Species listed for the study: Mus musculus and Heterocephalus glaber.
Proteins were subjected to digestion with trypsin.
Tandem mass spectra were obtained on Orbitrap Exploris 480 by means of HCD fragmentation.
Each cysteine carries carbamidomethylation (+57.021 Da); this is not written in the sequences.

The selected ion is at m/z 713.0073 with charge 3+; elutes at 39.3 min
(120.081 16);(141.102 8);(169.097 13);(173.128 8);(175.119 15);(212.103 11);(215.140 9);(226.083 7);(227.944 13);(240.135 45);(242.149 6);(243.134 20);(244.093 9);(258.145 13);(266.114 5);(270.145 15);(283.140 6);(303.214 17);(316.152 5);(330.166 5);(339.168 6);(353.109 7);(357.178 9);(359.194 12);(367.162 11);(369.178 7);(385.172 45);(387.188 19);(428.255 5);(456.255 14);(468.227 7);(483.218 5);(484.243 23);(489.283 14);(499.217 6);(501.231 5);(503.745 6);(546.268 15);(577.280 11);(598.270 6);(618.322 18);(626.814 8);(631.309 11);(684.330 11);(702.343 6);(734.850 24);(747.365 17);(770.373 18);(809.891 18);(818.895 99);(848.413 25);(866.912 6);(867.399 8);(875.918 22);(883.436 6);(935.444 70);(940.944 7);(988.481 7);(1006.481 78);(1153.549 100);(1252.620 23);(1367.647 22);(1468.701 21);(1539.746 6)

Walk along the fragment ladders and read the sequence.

Precursor m/z 713.0073 at 3+ works out to 2136.000 Da neutral mass.

With water plus a proton (19.018) as the starting point, the y ladder from the C-terminus reads:
y1 175.119: +156.101 = R
y2 303.214: +128.095 = K
y ion 489.283: +186.069 = perhaps W, or A + D, or E + G (order unknown)
y ion 618.322: +129.039 = E
y ion 747.365: +129.043 = E
y ion 848.413: +101.048 = T
y ion 935.444: +87.031 = S
y ion 1006.481: +71.037 = A
y ion 1153.549: +147.068 = F
y ion 1252.620: +99.071 = V
y ion 1367.647: +115.027 = D
y ion 1468.701: +101.054 = T
The last y ion falls 668.31 short of MH+, which corresponds to an open gap

b ladder, starting at 1.007 for a proton, read from the N-terminus:
b ion 258.145: +257.138 = perhaps E + K, or R + T (order unknown)
b ion 387.188: +129.043 = E
b ion 501.231: +114.043 = N
b ion 770.373: +269.142 = an open gap

The complement of y 1468.701 lies 168.08 from b 501.231: perhaps A + P (order unknown)

Putting the steps together: [gap 257.138]EN[gap 168.08]TDVFASTEE[gap 186.069]KR. This is not a full sequence.

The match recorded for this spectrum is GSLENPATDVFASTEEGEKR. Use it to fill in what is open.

GSL accounts for the 257.138 gap (calc. 257.138).
PA accounts for the 168.08 gap (calc. 168.090).
GE accounts for the 186.069 gap (calc. 186.064).
Calculated mass 2135.997 Da; observed 2136.000 Da.

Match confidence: 99%
Fragment annotation: F immonium 120.081 | internal PA-CO 141.102 | internal PA 169.097 | y_1 175.119 | internal NP 212.103 | internal LE-CO 215.140 | internal EN-H2O 226.083 | b_3-H2O 240.135 | internal LE 243.134 | internal EN 244.093 | b_3 258.145 | internal PAT 270.145 | internal NPA 283.140 | y_2 303.214 | internal TDV 316.152 | internal SLE 330.166 | internal LEN-H2O 339.168 | internal LEN 357.178 | a_4 359.194 | b_4-H2O 369.178 | internal PATD 385.172 | b_4 387.188 | y_8 2+ 468.227 | b_5-H2O 483.218 | internal PATDV 484.243 | y_4 489.283 | b_5 501.231 | y_9 2+ 503.745 | y_10 2+ 577.280 | y_5 618.322 | y_11 2+ 626.814 | internal PATDVF 631.309 | y_12 2+ 684.330 | y_13 2+ 734.850 | y_6 747.365 | b_8 770.373 | y_15-H2O 2+ 809.891 | y_15 2+ 818.895 | y_7 848.413 | y_16-H2O 2+ 866.912 | y_16 2+ 875.918 | y_8 935.444 | y_9-H2O 988.481 | y_9 1006.481 | y_10 1153.549 | y_11 1252.620 | y_12 1367.647 | y_13 1468.701